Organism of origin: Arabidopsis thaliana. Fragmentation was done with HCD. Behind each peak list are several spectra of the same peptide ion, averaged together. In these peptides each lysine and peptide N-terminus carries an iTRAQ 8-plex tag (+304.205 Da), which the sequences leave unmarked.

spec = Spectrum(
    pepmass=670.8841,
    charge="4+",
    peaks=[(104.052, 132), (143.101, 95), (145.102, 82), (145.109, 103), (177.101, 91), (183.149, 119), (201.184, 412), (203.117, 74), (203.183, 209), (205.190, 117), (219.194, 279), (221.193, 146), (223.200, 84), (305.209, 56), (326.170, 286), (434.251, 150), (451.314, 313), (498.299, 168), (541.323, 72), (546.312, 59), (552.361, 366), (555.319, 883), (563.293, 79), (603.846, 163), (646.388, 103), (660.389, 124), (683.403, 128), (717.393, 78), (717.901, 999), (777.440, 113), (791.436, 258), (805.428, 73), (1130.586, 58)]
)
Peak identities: imm M at 104.052 | intact tag at 305.209 | int(PID) at 326.170 | b1 at 434.251 | y1 at 451.314 | b3^2 at 498.299 | y7-18^2 at 541.323 | b4-18^2 at 546.312 | y2 at 552.361 | b4^2 at 555.319 | b2 at 563.293 | b5^2 at 603.846 | b6^2 at 660.389 | y3 at 683.403 | b7^2 at 717.901 | y11-18^2 at 777.440 | b8^2 at 791.436
Sequence: EEKNPIDFVLGFMTK
Confidence: 99%
Formula: C102[13C]21H198N27[15N]3O33S
Calculated monoisotopic mass: 2679.5074 Da
Matched intensity: 67%